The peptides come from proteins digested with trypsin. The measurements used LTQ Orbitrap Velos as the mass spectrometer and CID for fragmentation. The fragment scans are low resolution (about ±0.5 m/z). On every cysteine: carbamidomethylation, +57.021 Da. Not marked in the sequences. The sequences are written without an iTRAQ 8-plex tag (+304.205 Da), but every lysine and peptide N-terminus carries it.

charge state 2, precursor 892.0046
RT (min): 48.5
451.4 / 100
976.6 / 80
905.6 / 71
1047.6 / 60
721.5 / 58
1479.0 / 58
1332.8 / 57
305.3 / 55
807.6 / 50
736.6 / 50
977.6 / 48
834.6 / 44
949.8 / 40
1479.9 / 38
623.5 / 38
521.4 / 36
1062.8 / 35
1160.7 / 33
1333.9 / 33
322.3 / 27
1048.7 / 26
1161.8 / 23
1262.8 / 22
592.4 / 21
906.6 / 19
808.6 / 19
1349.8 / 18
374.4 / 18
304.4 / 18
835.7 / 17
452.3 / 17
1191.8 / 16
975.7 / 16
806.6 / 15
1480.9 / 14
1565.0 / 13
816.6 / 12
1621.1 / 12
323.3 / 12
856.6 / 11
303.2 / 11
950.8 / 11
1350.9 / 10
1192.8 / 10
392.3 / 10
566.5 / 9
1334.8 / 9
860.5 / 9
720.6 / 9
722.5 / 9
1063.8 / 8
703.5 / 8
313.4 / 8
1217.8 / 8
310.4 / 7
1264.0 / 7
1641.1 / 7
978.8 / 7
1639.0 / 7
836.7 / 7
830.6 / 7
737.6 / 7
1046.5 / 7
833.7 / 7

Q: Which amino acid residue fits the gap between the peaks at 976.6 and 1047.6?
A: With a residue mass of 71.0, alanine (A) matches the gap of 71.0.

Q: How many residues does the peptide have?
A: Length: 12 residues.

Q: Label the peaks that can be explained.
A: {"451.4": "y1 +K", "566.5": "y2 +D", "623.5": "y3 +G", "736.6": "y4 +L", "807.6": "y5 +A", "949.8": "y7 +AA", "1062.8": "y8 +L", "1191.8": "y9 +E", "1262.8": "y10 +A", "392.3": "b1 +S", "521.4": "b2 +E", "592.4": "b3 +A", "721.5": "b4 +E", "834.6": "b5 +L", "905.6": "b6 +A", "976.6": "b7 +A", "1047.6": "b8 +A", "1160.7": "b9 +L", "1217.8": "b10 +G", "1332.8": "b11 +D", "860.5": "y6-H2O", "703.5": "b4-H2O", "816.6": "b5-H2O", "806.6": "a5", "452.3": "y1 13C", "722.5": "b4 13C", "737.6": "y4 13C", "808.6": "y5 13C", "835.7": "b5 13C", "906.6": "b6 13C", "950.8": "y7 13C", "977.6": "b7 13C", "1048.7": "b8 13C", "1063.8": "y8 13C", "1161.8": "b9 13C", "1192.8": "y9 13C", "1264.0": "y10 13C", "1333.9": "b11 13C"}

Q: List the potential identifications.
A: {"SEAELAAALGDK": 0.99}

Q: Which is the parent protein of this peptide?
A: Lamin B2 (Lmnb2, D3ZLC1, Rattus norvegicus), residues 155 to 166.